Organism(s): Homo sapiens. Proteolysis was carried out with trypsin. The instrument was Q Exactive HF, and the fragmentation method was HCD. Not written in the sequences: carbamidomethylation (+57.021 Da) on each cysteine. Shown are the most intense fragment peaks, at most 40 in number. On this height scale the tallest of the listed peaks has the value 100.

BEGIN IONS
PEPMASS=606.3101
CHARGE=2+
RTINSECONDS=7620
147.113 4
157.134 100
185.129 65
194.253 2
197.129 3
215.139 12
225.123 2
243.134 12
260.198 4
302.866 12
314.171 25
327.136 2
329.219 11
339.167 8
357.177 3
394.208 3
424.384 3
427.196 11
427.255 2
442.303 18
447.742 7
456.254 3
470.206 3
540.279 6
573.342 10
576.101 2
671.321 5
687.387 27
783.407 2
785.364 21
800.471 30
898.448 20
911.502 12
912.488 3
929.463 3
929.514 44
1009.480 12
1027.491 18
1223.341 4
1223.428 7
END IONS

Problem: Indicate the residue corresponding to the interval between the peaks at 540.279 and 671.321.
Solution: It works out to 131.042, which fits methionine (M) (residue mass 131.040).

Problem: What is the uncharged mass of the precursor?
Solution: Neutral mass = 2 × (m/z − 1.00728) = 1210.606 Da.

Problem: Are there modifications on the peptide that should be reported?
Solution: Yes - phosphorylation on S8.

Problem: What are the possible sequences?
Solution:
#1 ALELNMLS(+79.97)LK (0.99)

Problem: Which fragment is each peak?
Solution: [(157.134, "a2"), (185.129, "b2"), (929.514, "y8-H3PO4"), (800.471, "y7-H3PO4"), (687.387, "y6-H3PO4"), (314.171, "b3"), (785.364, "y6"), (898.448, "y7"), (1027.491, "y8"), (442.303, "y4-H3PO4"), (215.139, "internal LE-CO"), (1009.480, "y8-H2O"), (243.134, "internal LE"), (329.219, "y3-H3PO4"), (427.196, "y3"), (573.342, "y5-H3PO4"), (339.167, "internal ELN-H2O"), (540.279, "y4"), (671.321, "y5"), (147.113, "y1"), (260.198, "y2"), (357.177, "internal ELN"), (427.255, "b4"), (225.123, "internal LE-H2O")]

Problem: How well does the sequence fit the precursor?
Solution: Theoretical m/z 606.3089; mass error +2.0 ppm.

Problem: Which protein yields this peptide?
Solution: Phosphoserine aminotransferase (PSAT1, Q9Y617), residues 324 to 333.